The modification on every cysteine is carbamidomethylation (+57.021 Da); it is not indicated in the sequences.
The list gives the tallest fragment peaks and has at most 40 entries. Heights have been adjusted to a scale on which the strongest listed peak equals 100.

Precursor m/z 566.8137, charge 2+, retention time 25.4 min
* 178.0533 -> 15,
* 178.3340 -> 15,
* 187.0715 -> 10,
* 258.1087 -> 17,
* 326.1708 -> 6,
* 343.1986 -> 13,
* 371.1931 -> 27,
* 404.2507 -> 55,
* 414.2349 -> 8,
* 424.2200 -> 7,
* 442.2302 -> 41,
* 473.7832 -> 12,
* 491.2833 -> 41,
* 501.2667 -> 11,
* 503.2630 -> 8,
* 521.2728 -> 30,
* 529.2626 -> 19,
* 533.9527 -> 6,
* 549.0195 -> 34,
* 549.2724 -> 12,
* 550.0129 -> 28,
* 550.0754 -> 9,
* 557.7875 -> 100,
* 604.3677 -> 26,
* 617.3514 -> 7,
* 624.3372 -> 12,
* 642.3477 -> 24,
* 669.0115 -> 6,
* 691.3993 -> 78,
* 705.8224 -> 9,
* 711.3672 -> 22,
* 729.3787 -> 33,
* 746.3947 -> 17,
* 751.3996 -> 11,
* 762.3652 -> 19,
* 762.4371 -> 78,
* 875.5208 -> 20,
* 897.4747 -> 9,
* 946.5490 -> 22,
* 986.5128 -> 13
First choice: GEALASISSVAK
How sure: near certain, 99%
Chemical formula: C48H85N13O18
Theoretical neutral mass: 1131.6136 Da
Precursor error: -0.6 ppm
Cleavages seen: 8 of 11
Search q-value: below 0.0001
Protein: DNA mismatch repair protein MutL (mutL, P65491)
Location: 97-108
Order not shown by the fragments: G1-E2, S9-A11
Identified fragments:
404.2507  y4
491.2833  y5
604.3677  y6
691.3993  y7
762.4371  y8
875.5208  y9
946.5490  y10
473.7832  y10++
187.0715  b2
258.1087  b3
371.1931  b4
442.2302  b5
529.2626  b6
642.3477  b7
729.3787  b8
986.5128  b11
424.2200  b5-H2O
624.3372  b7-H2O
711.3672  b8-H2O
897.4747  b10-H2O
343.1986  a4
414.2349  a5
501.2667  a6

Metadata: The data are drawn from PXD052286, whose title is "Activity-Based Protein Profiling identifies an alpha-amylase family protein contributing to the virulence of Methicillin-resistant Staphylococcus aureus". Derived from Staphylococcus aureus. Conditions of this sample: strain: USA300 JE2; material: cells; medium: tryptic soy agar with 100 mM MgCl2; time: 24 h growth; extract: streptavidin enrichment of probe-labelled proteins. Protease for the digest: trypsin. Fragmentation: CID; instrument: LTQ Orbitrap.